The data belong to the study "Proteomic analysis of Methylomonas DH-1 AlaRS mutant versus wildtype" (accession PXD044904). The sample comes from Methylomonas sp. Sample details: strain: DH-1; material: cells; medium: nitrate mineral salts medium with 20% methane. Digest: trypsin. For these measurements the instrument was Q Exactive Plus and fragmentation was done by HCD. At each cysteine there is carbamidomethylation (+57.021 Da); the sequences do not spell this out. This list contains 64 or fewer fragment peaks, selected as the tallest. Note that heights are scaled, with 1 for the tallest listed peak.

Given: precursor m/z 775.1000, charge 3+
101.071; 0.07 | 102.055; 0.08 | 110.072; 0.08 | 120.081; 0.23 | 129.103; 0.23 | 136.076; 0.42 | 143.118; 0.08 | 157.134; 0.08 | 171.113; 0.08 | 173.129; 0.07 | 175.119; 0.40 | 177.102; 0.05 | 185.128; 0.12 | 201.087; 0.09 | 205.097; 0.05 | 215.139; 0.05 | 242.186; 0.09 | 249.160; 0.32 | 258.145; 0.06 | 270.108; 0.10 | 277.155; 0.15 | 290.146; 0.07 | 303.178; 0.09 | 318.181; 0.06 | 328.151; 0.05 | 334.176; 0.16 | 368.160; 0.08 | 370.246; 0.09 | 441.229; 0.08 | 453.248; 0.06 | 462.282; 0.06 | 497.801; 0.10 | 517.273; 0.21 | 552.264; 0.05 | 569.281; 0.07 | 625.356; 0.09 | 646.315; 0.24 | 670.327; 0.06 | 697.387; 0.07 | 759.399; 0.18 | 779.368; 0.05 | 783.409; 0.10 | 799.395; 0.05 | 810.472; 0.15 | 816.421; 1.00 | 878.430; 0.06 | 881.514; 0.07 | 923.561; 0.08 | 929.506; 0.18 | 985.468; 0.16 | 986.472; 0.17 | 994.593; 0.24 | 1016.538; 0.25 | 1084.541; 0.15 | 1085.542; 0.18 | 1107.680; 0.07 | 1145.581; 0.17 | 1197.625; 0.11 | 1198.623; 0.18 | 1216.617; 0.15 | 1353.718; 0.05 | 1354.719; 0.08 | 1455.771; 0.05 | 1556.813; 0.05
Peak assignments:
  175.12 y1 +R
  290.15 y2 +D
  517.27 y4 +NI
  646.32 y5 +E
  759.40 y6 +L
  816.42 y7 +G
  929.51 y8 +L
  1016.54 y9 +S
  1145.58 y10 +E
  1216.62 y11 +A
  242.19 b2 +LK
  370.25 b3 +Q
  697.39 b6 +PTE
  810.47 b7 +I
  923.56 b8 +I
  462.28 b8++
  994.59 b9 +A
  497.80 b9++
  1107.68 b10 +I
  799.40 y7-NH3
  143.12 internal LG-CO
  157.13 internal IA-CO
  171.11 internal LG
  185.13 internal IA
  201.09 internal AE
  258.15 internal SLG
  328.15 internal PTE
  625.36 internal PTEIIA
  101.07 immonium Q
  102.06 immonium E
Rank 1: LKQPTEIIAIAESLGLENIDR
Reliability: firm
Chemical formula: C102H175N27O34
Calculated mass: 2322.2795 Da
Mass error: -0.6 ppm
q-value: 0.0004
Source protein: Transcription termination factor Rho (rho, A0A177NYE6)
Residues: 8-28
Neutral mass: 2322.278 Da
Stretches of unproven order: L1-K2, P4-E6, N18-I19